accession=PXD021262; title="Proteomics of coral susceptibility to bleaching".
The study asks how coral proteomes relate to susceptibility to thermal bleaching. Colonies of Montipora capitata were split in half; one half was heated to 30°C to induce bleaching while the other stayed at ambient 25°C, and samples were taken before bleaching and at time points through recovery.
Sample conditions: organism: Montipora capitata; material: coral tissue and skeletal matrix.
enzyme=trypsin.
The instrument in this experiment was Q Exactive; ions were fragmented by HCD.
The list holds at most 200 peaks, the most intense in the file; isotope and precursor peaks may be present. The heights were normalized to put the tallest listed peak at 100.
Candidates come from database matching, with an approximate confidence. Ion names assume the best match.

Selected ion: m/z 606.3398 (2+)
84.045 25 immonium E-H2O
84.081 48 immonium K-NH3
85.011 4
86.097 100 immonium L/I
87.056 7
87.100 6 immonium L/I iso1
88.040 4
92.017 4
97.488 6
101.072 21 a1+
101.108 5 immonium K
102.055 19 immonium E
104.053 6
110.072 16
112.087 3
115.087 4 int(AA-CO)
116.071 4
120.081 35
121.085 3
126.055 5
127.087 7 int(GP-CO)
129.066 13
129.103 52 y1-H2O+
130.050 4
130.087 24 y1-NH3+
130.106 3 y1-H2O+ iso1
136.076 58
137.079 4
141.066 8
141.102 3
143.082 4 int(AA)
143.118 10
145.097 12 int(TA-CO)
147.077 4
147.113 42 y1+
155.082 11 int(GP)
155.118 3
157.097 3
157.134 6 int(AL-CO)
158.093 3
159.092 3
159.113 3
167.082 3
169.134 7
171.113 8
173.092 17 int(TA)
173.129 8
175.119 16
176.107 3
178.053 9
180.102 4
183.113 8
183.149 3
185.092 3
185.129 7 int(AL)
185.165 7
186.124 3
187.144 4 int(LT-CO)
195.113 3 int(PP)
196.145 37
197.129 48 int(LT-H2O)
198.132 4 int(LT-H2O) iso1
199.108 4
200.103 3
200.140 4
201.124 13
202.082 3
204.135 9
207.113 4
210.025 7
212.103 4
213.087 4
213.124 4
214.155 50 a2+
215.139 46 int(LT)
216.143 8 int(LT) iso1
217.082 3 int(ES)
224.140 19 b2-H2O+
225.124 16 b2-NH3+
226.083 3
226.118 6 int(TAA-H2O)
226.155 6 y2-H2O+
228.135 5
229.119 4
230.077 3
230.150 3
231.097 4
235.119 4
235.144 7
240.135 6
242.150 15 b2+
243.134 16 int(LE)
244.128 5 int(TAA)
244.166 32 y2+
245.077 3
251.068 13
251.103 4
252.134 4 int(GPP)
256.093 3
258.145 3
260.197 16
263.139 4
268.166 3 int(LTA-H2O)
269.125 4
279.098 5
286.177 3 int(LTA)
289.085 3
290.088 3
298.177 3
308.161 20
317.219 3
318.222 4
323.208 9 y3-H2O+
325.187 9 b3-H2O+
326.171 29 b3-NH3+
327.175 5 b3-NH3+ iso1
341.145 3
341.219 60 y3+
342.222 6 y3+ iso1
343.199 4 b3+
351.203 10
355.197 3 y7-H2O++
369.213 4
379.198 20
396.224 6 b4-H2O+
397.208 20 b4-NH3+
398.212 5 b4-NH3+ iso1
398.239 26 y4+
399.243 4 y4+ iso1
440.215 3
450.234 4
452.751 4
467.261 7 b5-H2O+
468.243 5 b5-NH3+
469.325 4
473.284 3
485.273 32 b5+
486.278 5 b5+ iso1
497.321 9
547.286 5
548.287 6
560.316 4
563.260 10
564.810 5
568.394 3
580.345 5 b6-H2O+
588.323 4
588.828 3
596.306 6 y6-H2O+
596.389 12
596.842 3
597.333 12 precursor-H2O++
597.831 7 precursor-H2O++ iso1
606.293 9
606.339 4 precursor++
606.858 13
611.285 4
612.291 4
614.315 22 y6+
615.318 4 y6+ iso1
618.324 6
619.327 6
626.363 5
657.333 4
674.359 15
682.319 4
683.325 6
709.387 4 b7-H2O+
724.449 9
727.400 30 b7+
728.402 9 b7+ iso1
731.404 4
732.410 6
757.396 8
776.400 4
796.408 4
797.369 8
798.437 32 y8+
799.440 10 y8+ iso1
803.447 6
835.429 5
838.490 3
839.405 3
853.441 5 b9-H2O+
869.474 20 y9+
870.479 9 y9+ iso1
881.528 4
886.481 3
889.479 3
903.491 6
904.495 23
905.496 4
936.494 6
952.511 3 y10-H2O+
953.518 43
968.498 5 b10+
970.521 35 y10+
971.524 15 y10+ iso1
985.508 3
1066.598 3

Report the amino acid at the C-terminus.
K, that is, lysine.

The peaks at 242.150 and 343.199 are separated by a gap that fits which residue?
gap=101.049; residue=threonine (T); residue mass=101.048

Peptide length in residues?
12 residues in total.

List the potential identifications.
QLTAALESGPPK
Reliability: high

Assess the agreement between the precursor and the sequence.
With a calculated m/z of 606.3352, the error comes to +7.7 ppm.

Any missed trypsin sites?
It has none.

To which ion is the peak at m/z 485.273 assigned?
m/z 485.273, ion b5+, the first 5 residues (QLTAA), charge 1+.